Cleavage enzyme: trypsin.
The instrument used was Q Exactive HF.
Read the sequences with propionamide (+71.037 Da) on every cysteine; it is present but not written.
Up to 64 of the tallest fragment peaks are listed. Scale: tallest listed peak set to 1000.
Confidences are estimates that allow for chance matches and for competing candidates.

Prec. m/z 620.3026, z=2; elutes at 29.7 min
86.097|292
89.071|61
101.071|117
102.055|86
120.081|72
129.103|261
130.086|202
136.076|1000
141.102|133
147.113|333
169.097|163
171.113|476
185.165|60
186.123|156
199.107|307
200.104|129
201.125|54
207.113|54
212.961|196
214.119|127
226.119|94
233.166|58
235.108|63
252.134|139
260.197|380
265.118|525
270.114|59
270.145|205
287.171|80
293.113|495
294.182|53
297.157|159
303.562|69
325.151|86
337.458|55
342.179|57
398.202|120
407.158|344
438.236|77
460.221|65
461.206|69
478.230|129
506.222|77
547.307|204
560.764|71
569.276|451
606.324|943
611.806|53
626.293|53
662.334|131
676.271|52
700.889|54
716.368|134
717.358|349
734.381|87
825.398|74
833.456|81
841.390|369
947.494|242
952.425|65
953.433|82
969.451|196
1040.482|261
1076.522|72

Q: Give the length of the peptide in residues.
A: 11 amino acid residues.

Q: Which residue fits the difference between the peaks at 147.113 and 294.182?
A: The interval measures 147.069 and matches phenylalanine (F), residue mass 147.068.

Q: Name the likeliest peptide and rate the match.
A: {"YENVQPAGSFK": "very strong"}

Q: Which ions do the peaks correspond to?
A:
m/z 101.071: Q immonium
m/z 102.055: E immonium
m/z 120.081: F immonium
m/z 129.103: y1-H2O
m/z 130.086: y1-NH3
m/z 136.076: Y immonium
m/z 141.102: PA-CO internal
m/z 147.113: y1
m/z 169.097: PA internal
m/z 186.123: NV-CO internal
m/z 207.113: SF-CO internal
m/z 214.119: NV internal
m/z 226.119: QP internal
m/z 235.108: SF internal
m/z 265.118: a2
m/z 293.113: b2
m/z 294.182: y2
m/z 297.157: QPA internal
m/z 342.179: NVQ internal
m/z 407.158: b3
m/z 438.236: y4
m/z 460.221: PAGSF internal
m/z 478.230: a4
m/z 506.222: b4
m/z 606.324: y6
m/z 716.368: y7-H2O
m/z 717.358: y7-NH3
m/z 734.381: y7
m/z 833.456: y8
m/z 841.390: b8-H2O
m/z 947.494: y9
m/z 1076.522: y10

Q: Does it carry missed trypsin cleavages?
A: The peptide contains none.

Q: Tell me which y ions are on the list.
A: y1, y2, y4, y6, y7, y8, y9 and y10.

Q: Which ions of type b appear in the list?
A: b2, b3 and b4.

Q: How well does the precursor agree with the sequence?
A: The mass error is -2.0 ppm, as the calculated m/z is 620.3039.